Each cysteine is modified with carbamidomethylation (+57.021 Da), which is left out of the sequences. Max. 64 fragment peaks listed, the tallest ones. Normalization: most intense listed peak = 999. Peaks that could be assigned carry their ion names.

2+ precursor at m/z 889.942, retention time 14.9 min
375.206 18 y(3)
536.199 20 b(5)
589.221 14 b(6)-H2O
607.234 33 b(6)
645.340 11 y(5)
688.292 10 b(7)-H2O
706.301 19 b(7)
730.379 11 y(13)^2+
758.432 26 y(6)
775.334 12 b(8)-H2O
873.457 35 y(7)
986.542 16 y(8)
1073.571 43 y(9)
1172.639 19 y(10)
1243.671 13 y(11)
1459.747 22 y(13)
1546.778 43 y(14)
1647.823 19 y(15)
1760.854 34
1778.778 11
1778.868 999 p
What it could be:
#1 MTSSEAVSIDLNRPMK, probability 99%
Modified residues: none
Formula: C73H127N21O26S2
Monoisotopic mass: 1777.8703 Da
Matched intensity: 97%
Source protein: Fumarate hydratase class I (Amuc_2144, B2UPS4)
Residues: 352-367
Organism: Akkermansia muciniphila

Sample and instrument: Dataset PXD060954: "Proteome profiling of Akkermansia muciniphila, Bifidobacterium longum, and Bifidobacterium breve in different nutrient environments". The sample is from Akkermansia muciniphila ATCC BAA-835. Experimental condition: strain: ATCC BAA-835; treatment: monoculture; medium: BHI base medium; material: cell pellet; time: 24 h. The digest was prepared with trypsin. Data were collected on timsTOF Pro.